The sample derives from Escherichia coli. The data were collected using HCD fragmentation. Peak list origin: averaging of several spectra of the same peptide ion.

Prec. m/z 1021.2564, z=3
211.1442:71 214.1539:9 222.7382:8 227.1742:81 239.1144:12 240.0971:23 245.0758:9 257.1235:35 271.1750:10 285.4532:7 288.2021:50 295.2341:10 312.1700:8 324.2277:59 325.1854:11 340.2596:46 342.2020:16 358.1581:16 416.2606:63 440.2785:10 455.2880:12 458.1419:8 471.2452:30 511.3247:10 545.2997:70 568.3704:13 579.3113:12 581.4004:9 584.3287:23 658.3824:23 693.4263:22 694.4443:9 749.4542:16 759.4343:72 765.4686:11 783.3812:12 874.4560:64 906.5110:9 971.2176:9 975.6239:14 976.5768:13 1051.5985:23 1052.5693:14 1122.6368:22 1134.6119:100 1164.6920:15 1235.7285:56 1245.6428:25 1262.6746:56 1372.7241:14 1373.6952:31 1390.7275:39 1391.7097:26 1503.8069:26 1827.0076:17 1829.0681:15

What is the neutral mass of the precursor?
Taking the proton mass 1.00728 off the m/z and then multiplying by 3 gives 3060.747 Da.

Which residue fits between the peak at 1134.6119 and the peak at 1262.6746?
Spacing 128.0627 -> glutamine (Q), residue mass 128.0586.

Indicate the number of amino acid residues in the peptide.
Length: 27 residues.

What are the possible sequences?
LLLLDEPSLGLAPIIIQQIFDTIEQLR (0.99)

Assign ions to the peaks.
[(288.20, "y2"), (416.26, "y3"), (545.30, "y4"), (658.38, "y5"), (759.43, "y6"), (874.46, "y7"), (1134.61, "y9"), (1262.67, "y10"), (1390.73, "y11"), (1503.81, "y12"), (1827.01, "y15"), (227.17, "b2"), (340.26, "b3"), (568.37, "b5"), (1051.60, "b10"), (1164.69, "b11"), (1235.73, "b12"), (271.18, "y2-NH3"), (1245.64, "y10-NH3"), (1372.72, "y11-H2O"), (1373.70, "y11-NH3"), (976.58, "b9-H2O"), (211.14, "int PI"), (245.08, "int DE"), (257.12, "int QQ"), (324.23, "int PII"), (342.20, "int LLD"), (358.16, "int LDE"), (455.29, "int LLLD"), (471.25, "int LLDE"), (693.43, "int PIIIQQ"), (1391.71, "y11 iso1")]